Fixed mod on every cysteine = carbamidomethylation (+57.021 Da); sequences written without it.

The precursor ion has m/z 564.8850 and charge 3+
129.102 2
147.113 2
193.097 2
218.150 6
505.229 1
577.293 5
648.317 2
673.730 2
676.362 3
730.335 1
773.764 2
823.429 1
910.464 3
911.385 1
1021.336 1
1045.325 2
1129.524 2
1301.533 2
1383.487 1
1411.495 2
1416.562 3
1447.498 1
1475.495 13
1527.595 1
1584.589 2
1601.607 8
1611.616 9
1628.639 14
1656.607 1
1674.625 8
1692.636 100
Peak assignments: y(1) = 147.113 | y(2) = 218.150 | y(6) = 648.317 | y(12) = 1301.533 | y(13) = 1416.562 | b(9) = 1045.325 | b(13) = 1475.495 | y(1)-H2O = 129.102 | y(14)-H2O = 1527.595 | b(13)-CH4SO = 1411.495 | a(13) = 1447.498 | parent = 1692.636
Putative peptide: M[+15.9949]EDGVGCLETAEEAK and a calcium ion in place of two protons (+37.947 Da), position not fixed by the fragments
Estimated confidence: weak

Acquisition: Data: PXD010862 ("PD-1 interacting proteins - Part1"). The sample comes from Mus musculus. The sample: material: CD4+ effector T cells; extract: Strep-Tactin affinity purification of PD-1 complexes. Peptides were produced with trypsin as the protease. Analysis was carried out on Orbitrap Fusion Lumos. Peaks come from MaxQuant's processed lists, in which most multiply charged fragments are given as 1+.